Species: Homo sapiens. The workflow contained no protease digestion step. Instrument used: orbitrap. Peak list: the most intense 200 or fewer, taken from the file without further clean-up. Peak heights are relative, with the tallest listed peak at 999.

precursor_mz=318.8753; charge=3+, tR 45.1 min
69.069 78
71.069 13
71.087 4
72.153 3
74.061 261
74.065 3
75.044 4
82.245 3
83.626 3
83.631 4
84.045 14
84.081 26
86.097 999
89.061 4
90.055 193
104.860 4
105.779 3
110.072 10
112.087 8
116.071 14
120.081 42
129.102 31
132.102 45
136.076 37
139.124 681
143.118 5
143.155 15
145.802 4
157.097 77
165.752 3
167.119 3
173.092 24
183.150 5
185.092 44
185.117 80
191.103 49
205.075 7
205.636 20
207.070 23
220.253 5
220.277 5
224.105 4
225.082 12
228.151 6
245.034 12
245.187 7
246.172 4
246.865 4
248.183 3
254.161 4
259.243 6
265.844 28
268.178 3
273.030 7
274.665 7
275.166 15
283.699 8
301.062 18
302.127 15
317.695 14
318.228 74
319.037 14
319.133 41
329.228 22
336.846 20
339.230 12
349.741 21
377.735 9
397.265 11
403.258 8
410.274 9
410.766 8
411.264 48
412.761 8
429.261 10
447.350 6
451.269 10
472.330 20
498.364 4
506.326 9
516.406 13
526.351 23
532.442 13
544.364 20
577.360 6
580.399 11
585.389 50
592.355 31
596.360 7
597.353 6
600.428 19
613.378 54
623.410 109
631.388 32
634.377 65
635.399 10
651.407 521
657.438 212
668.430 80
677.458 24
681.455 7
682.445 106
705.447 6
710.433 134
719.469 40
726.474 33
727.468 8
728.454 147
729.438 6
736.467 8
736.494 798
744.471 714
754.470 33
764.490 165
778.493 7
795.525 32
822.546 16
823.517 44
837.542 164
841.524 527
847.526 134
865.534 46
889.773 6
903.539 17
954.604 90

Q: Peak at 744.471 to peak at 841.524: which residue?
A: Delta = 97.053; match: proline (P) (residue mass 97.053).

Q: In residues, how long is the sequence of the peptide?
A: 9 amino acid residues.

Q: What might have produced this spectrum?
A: IPSGKRALI
Estimated confidence: high

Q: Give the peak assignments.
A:
132.102,y1
245.187,y2
472.330,y4
600.428,y5
657.438,y6
329.228,y6++
744.471,y7
841.524,y8
710.433,b7
823.517,b8
228.151,y4-NH3++
726.474,y7-H2O
412.761,y8-NH3++
403.258,b8-H2O++
183.150,a2
795.525,a8
429.261,int SGKR
597.353,int PSGKRA
84.081,Imm-K-NH3
86.097,Imm-L/I
112.087,Imm-R-NH3

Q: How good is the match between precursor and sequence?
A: Against the calculated m/z of 318.8747, the error is +2.0 ppm.

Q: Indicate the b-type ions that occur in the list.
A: b7 and b8.

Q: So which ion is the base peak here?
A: m/z 86.097 is identified as Imm-L/I, representing the immonium ion of leucine or isoleucine.

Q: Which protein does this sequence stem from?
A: Abl interactor 1 (ABI1, Q8IZP0), residues 12 to 20.